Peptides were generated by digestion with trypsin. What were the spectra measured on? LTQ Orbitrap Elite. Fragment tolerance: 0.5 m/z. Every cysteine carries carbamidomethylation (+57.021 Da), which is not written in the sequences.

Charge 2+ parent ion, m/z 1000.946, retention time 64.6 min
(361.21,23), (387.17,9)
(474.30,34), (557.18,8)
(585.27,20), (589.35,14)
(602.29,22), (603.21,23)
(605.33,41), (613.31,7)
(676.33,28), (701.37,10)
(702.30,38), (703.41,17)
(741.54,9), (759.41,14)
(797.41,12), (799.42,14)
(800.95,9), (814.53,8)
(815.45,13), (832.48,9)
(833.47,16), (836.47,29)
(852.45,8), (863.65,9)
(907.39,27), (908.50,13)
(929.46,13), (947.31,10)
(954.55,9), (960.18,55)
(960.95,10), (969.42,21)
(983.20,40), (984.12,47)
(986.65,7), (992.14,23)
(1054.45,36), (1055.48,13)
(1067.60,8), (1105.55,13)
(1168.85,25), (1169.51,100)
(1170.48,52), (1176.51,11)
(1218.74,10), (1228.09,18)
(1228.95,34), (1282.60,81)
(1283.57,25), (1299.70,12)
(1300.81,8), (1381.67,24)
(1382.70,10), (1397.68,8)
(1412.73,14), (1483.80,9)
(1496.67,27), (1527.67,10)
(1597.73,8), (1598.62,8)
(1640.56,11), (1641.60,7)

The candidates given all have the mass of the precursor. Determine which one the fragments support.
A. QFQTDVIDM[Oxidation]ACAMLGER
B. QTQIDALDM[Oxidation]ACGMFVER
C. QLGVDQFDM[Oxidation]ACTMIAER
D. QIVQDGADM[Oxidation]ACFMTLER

Candidate A.

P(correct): 99%
Explained peaks:
361.21  y3
387.17  b3-NH3
474.30  y4
585.27  y10 2+
602.29  b5-H2O
603.21  b5-NH3
605.33  y5
676.33  y6
701.37  b6-H2O
702.30  b6-NH3
703.41  b6-NH3 isotope
799.42  y14 2+
814.53  b7-H2O
815.45  b7-NH3
832.48  b7
836.47  y7
863.65  y15 2+
907.39  y8
908.50  y8 isotope
929.46  b8-H2O
992.14  precursor-H2O 2+
1054.45  y9
1055.48  y9 isotope
1169.51  y10
1170.48  y10 isotope
1282.60  y11
1283.57  y11 isotope
1381.67  y12
1382.70  y12 isotope
1496.67  y13
1527.67  b13
1597.73  y14
1598.62  y14 isotope